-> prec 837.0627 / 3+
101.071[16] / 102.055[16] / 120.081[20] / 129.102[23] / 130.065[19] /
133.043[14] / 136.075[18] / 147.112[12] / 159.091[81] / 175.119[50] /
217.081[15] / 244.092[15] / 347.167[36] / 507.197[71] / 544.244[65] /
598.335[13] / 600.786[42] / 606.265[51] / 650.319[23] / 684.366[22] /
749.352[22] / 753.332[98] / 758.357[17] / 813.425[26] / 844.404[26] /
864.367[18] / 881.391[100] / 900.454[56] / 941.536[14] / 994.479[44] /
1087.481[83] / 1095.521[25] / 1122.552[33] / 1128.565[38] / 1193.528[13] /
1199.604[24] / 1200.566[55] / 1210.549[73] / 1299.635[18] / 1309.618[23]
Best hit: RPSETLC(cam)GGELVDTLQFVC(cam)GDR
Match probability: 99%
Chemical formula: C104H169N31O37S2; Precursor mass error: -3.0 ppm; Cleavages seen: 13 of 21; Species: Homo sapiens
Ions assigned:
immonium Q: 101.071
immonium E: 102.055
immonium F: 120.081
immonium C(cam): 133.043
y1+: 175.119
int. SE: 217.081
int. GGE: 244.092
y3+: 347.167
y4+: 507.197
b10++: 544.244
b11++: 600.786
y5+: 606.265
b12++: 650.319
b6+: 684.366
b14-H2O++: 749.352
y6+: 753.332
b14++: 758.357
b7+: 844.404
y7-NH3+: 864.367
y7+: 881.391
y8+: 994.479
b10+: 1087.481
y9+: 1095.521
y10-NH3+: 1193.528
b11+: 1200.566
y10+: 1210.549
b12+: 1299.635
y11+: 1309.618

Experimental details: Sample origin: Homo sapiens. Fragmentation used: HCD.